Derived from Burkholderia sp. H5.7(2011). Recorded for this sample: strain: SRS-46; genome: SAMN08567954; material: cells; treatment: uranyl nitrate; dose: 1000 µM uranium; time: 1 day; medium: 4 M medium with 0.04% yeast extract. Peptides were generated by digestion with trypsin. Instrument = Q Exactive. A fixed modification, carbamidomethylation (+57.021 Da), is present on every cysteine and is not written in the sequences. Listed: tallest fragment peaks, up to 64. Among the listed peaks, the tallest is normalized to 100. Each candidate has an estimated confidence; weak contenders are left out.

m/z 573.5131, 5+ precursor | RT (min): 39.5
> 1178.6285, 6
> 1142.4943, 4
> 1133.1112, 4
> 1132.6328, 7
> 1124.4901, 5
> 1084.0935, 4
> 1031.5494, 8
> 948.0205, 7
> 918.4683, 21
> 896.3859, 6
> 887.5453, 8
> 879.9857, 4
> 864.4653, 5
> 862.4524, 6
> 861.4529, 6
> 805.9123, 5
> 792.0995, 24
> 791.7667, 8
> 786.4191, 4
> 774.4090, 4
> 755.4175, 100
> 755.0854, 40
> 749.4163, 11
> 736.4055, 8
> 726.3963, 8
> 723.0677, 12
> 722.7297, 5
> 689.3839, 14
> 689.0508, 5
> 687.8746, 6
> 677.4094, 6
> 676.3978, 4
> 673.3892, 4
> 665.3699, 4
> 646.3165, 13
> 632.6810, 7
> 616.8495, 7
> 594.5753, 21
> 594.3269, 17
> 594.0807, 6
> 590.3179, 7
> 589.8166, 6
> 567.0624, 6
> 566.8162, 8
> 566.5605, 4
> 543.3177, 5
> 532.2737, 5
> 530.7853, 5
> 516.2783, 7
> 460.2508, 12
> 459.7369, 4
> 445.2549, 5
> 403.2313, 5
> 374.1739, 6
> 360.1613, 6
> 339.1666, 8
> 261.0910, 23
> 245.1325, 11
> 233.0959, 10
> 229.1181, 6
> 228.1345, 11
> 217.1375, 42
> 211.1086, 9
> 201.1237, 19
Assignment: IMEVQPTGLHQRVPVFLGSKNEVER
Conf.: secure
Not ruled out: none found
Mods: none; Chemical formula: C126H207N37O37S; Error: +4.1 ppm; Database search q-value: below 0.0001; Measured neutral mass: 2862.529 Da; Order taken from the database: I1-M2, V4-Q5, G8-L9, H10-V13, P14-V15, V23-R25
Explained peaks: a2 217.14 | b2 245.13 | int(MEV) 360.16 | b3 374.17 | y3 403.23 | y8²⁺ 459.74 | y9²⁺ 516.28 | y4 532.27 | y10²⁺ 589.82 | y10²⁺ iso1 590.32 | y5 646.32 | y12²⁺ 687.87 | y18³⁺ 689.05 | y19³⁺ 722.73 | y19³⁺ iso1 723.07 | b13-H2O²⁺ 736.41 | y20³⁺ 755.09 | y20³⁺ iso1 755.42 | y6 774.41 | y7 861.45 | y7 iso1 862.45 | y8 918.47 | y16²⁺ 948.02 | y9 1031.55 | y10 1178.63